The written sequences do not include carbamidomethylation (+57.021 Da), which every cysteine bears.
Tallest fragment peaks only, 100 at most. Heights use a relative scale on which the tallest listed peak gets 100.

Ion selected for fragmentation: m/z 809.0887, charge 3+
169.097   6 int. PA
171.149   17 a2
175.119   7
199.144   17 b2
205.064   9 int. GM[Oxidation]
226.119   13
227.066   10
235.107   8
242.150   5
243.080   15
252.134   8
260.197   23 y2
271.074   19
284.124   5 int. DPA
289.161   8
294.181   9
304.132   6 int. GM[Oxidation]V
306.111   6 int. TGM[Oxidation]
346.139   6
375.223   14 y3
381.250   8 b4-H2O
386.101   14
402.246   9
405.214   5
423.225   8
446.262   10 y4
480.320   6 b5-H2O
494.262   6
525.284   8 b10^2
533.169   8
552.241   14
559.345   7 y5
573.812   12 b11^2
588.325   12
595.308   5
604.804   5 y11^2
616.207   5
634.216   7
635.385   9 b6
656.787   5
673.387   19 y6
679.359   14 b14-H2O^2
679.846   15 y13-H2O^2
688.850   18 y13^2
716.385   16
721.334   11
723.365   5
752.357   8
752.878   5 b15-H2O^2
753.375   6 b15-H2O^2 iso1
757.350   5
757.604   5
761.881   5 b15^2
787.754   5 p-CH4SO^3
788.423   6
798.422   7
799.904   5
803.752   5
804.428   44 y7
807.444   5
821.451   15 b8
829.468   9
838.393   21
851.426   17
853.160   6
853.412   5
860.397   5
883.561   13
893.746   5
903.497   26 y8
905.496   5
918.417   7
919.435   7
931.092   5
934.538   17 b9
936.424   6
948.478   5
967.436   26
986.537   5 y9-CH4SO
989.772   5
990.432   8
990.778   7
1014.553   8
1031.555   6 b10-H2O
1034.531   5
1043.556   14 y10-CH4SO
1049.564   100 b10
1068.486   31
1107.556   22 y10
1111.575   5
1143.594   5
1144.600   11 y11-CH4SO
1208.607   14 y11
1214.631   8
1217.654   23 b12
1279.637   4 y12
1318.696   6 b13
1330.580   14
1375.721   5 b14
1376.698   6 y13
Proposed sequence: VVVTVHGEIDPATGM[Oxidation]VMNLADLK [firm]
Modifications: oxidation on M15
Mass error: +2.1 ppm
Protein match: 6-pyruvoyl tetrahydrobiopterin synthase (PTS, Q03393)
Position in protein: 55-77
Species: Homo sapiens
Precursor neutral mass: 2424.244 Da
Order not shown by the fragments: V3-H6, G7-E8, L22-K23

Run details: In terms of species, the sample is from Homo sapiens. Sample conditions: strain: A549; material: cells; treatment: TNF-alpha; extract: FLAG-TNF receptor complex pull-down, in-gel digestion; method: SILAC labelling; fraction: 8. Proteolysis: trypsin. Method used for fragmentation: HCD.